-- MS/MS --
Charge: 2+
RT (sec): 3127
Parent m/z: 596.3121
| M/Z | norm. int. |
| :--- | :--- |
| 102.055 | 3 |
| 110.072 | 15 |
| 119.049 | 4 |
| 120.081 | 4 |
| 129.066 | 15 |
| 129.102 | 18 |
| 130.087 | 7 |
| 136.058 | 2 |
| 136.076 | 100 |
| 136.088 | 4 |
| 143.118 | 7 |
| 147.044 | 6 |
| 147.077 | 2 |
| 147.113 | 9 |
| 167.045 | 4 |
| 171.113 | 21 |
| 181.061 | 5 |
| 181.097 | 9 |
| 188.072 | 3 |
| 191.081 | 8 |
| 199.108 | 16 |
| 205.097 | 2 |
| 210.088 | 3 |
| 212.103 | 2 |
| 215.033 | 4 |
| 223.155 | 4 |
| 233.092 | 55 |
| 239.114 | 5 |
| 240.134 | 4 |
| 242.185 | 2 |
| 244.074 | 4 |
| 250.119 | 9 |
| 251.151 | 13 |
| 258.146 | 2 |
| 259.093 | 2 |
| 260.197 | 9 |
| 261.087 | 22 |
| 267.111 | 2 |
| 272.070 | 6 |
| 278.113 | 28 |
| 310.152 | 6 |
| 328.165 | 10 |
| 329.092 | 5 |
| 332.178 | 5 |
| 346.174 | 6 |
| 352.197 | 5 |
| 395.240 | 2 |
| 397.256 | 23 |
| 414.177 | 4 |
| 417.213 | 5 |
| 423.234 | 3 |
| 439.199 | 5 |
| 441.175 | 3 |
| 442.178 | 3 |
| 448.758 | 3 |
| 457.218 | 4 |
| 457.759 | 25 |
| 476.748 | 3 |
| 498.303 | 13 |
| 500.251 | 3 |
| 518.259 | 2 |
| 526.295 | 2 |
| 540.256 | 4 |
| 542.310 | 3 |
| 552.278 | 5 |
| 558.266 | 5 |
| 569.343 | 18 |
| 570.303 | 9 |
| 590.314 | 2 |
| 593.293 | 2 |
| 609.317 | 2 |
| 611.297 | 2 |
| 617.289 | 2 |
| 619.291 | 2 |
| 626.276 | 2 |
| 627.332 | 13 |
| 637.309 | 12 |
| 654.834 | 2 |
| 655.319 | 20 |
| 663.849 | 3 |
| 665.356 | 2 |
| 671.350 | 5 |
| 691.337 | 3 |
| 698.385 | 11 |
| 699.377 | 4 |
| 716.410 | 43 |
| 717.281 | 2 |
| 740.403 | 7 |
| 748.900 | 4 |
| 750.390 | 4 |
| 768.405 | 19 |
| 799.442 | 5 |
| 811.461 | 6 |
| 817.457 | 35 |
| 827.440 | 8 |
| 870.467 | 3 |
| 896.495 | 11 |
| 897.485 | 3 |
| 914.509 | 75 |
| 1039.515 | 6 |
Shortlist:
1. YNPTFATHLK [99%]
Chemical formula: C56H82N14O15; Theoretical neutral mass: 1190.6084 Da; Precursor mass error: +1.0 ppm; Share of listed intensity explained: 65%; Bonds covered: 8 of 9; Source protein: UDP-N-acetylmuramate--L-alanine ligase (murC, A0AAI8MPB9); Residues: 391-400; Taxon: Helicobacter cinaedi
Peak annotations:
- 110.072: H immonium
- 120.081: F immonium
- 129.102: y1-H2O
- 130.087: y1-NH3
- 136.076: Y immonium
- 147.113: y1
- 171.113: internal PT-CO
- 181.097: internal PT-H2O
- 199.108: internal PT
- 212.103: internal NP
- 223.155: internal HL-CO
- 239.114: internal TH
- 242.185: y2-H2O
- 250.119: a2
- 251.151: internal HL
- 260.197: y2
- 261.087: b2-NH3
- 278.113: b2
- 310.152: internal ATH
- 328.165: internal PTF-H2O
- 346.174: internal PTF
- 352.197: internal THL
- 397.256: y3
- 417.213: internal PTFA
- 423.234: internal ATHL
- 448.758: y8-H2O^2
- 457.218: internal FATH
- 457.759: y8^2
- 498.303: y4
- 518.259: internal PTFAT
- 569.343: y5
- 655.319: internal PTFATH
- 699.377: y6-NH3
- 716.410: y6
- 799.442: y7-H2O
- 817.457: y7
- 896.495: y8-H2O
- 897.485: y8-NH3
- 914.509: y8

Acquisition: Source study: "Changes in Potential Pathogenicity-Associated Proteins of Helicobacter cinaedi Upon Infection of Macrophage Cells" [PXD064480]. Species: Helicobacter cinaedi CCUG 18818 = ATCC BAA-847. The protein sample was treated with trypsin for digestion. Instrument: Q Exactive HF.